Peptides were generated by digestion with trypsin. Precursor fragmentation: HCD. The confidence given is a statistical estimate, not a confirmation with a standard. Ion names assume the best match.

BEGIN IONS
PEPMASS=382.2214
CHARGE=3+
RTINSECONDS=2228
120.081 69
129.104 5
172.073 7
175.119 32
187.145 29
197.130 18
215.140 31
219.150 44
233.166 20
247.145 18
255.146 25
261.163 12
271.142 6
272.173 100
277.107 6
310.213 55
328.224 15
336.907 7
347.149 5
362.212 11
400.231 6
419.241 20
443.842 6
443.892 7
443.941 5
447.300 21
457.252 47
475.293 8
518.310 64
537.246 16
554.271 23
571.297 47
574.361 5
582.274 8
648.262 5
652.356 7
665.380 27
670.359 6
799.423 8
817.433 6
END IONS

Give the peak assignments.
{"y1+ +R": 175.12, "y2+ +P": 272.17, "y3+ +Q": 400.23, "y4+ +G": 457.25, "y5+ +N": 571.30, "y6+ +V": 670.36, "y7+ +F": 817.43, "b2+ +LT": 215.14, "b3+ +L": 328.22, "b4+ +F": 475.29, "b5+ +V": 574.36, "y2-NH3+": 255.15, "y5-NH3+": 554.27, "b2-H2O+": 197.13, "b3-H2O+": 310.21, "a2+": 187.15, "a4+": 447.30, "int NG": 172.07, "int FV-CO": 219.15, "int LF-CO": 233.17, "int FV": 247.15, "int LF": 261.16, "int VNG": 271.14, "F immonium": 120.08}

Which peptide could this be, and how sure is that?
LTLFVNGQPR
Certainty: high